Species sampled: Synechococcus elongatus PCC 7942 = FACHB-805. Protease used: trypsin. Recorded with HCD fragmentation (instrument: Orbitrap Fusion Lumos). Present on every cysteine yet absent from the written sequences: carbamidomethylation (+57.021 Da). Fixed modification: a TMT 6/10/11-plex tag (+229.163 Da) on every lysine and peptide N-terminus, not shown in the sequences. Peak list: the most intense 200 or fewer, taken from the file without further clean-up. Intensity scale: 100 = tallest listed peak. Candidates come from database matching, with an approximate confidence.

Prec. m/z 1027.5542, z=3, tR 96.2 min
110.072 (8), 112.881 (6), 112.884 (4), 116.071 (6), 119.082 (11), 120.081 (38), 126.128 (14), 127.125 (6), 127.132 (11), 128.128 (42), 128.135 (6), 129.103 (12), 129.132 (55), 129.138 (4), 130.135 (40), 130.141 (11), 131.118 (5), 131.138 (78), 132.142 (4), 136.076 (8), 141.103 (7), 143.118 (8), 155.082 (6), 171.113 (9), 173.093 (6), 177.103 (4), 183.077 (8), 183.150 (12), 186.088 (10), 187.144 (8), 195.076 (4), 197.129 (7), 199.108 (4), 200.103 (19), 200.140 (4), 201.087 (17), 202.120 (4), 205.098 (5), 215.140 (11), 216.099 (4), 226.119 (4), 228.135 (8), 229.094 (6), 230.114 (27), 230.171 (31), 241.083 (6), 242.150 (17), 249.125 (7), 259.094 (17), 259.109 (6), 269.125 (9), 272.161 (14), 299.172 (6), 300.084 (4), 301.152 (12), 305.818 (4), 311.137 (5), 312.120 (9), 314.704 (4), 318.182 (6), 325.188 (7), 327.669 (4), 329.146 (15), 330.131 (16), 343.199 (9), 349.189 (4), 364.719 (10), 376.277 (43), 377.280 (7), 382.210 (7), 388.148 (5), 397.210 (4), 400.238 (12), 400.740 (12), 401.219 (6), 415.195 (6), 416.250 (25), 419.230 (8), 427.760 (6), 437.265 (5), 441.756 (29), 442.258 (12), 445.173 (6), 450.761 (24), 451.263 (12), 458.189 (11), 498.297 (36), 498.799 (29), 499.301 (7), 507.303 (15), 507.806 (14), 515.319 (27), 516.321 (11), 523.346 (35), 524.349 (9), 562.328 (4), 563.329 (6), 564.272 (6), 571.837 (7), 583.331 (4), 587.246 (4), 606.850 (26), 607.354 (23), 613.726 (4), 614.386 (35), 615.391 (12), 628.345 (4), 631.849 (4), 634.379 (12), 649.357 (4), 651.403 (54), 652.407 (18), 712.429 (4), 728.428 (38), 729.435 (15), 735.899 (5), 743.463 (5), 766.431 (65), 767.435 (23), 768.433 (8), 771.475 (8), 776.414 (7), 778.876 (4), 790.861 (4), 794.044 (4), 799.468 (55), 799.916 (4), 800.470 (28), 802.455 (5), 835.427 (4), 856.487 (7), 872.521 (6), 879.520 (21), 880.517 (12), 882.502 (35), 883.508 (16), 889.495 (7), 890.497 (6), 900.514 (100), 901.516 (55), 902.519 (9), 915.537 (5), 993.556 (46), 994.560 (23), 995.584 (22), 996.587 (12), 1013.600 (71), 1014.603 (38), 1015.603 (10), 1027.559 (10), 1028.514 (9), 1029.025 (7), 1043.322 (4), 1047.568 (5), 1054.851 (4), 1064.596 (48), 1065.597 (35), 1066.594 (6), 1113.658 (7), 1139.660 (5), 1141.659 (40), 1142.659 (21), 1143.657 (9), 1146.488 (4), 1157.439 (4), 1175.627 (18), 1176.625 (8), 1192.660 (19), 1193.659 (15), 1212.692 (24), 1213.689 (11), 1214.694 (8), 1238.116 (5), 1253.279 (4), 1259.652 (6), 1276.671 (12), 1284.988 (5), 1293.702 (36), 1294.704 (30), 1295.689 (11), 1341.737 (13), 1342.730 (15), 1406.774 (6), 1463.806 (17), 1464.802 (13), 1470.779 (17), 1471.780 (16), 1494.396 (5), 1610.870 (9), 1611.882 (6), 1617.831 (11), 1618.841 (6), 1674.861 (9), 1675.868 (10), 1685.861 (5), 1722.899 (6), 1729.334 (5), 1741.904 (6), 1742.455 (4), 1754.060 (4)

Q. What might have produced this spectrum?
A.
1. WVVNATIQAEEFGITQANIDQFK - 99%

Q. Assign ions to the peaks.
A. b6 at 900.514, reporter ion at 131.138, b7 at 1013.600, y4 at 766.431, b5 at 799.468, b6 isotope at 901.516, reporter ion at 129.132, y3 at 651.403, y7 at 1064.596, y6 at 993.556, y1 at 376.277, reporter ion at 128.128, b8 at 1141.659, reporter ion at 130.135, b7 isotope at 1014.603, b4 at 728.428, immonium F at 120.081, y9 at 1293.702, b6-H2O at 882.502, y2 at 523.346, y7 isotope at 1065.597, b3 at 614.386, intact tag at 230.171, y9 isotope at 1294.704, b5 isotope at 800.470, int(TQ) at 230.114, b2 at 515.319, b1 at 416.250, b9 at 1212.692, y4 isotope at 767.435, y6 isotope at 994.560, b7-H2O at 995.584, y5 at 879.520, b8 isotope at 1142.659, int(QA) at 200.103, y8 at 1192.660, y3 isotope at 652.407, y8-NH3 at 1175.627, int(IQ) at 242.150, int(AE) at 201.087, b11 at 1470.779, y11 at 1463.806, int(EE) at 259.094, b6-H2O isotope at 883.508, int(AEE) at 330.131, b11 isotope at 1471.780, int(QAE) at 329.146, y8 isotope at 1193.659, b4 isotope at 729.435, b10 isotope at 1342.730, reporter ion at 126.128, int(GIT) at 272.161, y11 isotope at 1464.802, b10 at 1341.737, int(TQA) at 301.152, y3-NH3 at 634.379, y5 isotope at 880.517, y9-NH3 at 1276.671, b3 isotope at 615.391, b7-H2O isotope at 996.587, b9 isotope at 1213.689, int(QAEE) at 458.189, int(TI) at 215.140, reporter ion at 127.132, y9 2nd isotope at 1295.689, b2 isotope at 516.321, reporter ion at 130.141, b13 isotope at 1675.868, p+++ at 1027.559, b7 2nd isotope at 1015.603, int(NA) at 186.088, y2 isotope at 524.349, y12 at 1610.870, b13 at 1674.861, b8 2nd isotope at 1143.657, b6 2nd isotope at 902.519, int(TIQ) at 343.199, int(AEE-H2O) at 312.120, int(GI) at 171.113, int(FGIT) at 419.230, int(TI-CO) at 187.144, a5 at 771.475, y8-NH3 isotope at 1176.625, y4 2nd isotope at 768.433, int(AE-H2O) at 183.077, b9 2nd isotope at 1214.694, int(NI) at 228.135, int(GI-CO) at 143.118, y1 isotope at 377.280, a8 at 1113.658, int(TIQ-H2O) at 325.188, int(TI-H2O) at 197.129, reporter ion at 127.125, y7 2nd isotope at 1066.594, y10 at 1406.774, y12 isotope at 1611.882, int(AT-H2O) at 155.082, int(EE-H2O) at 241.083, int(AT) at 173.093, int(TQAN) at 415.195, reporter ion at 128.135, int(ANI) at 299.172, y13-NH3 at 1722.899, a6 at 872.521, int(FGI) at 318.182, y7-NH3 at 1047.568, int(QAE-H2O) at 311.137, int(FG) at 205.098, reporter ion isotope at 132.142, int(NI-CO) at 200.140, reporter ion at 129.138, int(TQ-CO) at 202.120, int(FG-CO) at 177.103

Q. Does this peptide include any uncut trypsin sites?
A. None.

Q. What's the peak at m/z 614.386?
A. The ion b3 gives the peak at m/z 614.386; it corresponds to the first 3 residues (WVV), charge 1+.

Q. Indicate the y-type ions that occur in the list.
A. y1, y2, y3, y4, y5, y6, y7, y8, y9, y10, y11 and y12.